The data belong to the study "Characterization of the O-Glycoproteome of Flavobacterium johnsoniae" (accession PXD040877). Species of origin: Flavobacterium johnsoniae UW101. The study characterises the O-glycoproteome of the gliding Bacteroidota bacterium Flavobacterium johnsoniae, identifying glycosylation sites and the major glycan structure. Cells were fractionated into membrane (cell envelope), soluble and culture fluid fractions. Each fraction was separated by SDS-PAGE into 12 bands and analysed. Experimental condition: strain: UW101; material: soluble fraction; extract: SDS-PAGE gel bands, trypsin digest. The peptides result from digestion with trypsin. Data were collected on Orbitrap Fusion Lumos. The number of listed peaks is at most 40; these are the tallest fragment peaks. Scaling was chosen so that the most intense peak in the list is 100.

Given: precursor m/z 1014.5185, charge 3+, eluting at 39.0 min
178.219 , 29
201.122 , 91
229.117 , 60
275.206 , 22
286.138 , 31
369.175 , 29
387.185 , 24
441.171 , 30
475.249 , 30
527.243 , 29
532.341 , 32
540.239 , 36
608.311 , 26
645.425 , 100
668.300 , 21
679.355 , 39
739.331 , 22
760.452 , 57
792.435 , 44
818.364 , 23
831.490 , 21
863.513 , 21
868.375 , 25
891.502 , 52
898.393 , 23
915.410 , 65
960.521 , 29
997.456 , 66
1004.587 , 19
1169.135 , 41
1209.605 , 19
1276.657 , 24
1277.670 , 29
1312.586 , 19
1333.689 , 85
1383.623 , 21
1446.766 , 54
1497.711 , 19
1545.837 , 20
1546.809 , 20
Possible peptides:
  DLGTSAC[Carbamidomethyl]PPYHLALVIGGTSAEAN[Deamidated]LSAVKK: 0.99
Modified residues: carbamidomethylation on C7 and deamidation on N24
Molecular formula: C133H217N35O44S
Monoisotopic mass: 3040.5539 Da
Intensity explained: 61%
Cleavages seen: 16 of 29
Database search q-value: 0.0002
Observed mass: 3040.534 Da
Residues the ladder does not order: D1-L2, S5-C7, P8-L12, G18-A21, S26-V28
Fragment matches:
201.122 → a2
229.117 → b2
275.206 → y2
286.138 → b3
369.175 → b4-H2O
387.185 → b4
527.243 → b6-H2O
532.341 → y5
608.311 → internal PPYHL
645.425 → y6
679.355 → internal PPYHLA
760.452 → y7
831.490 → y8
960.521 → y9
1169.135 → y23^2
1276.657 → y13
1277.670 → y13 iso1
1312.586 → b12
1333.689 → y14
1383.623 → b13
1446.766 → y15
1545.837 → y16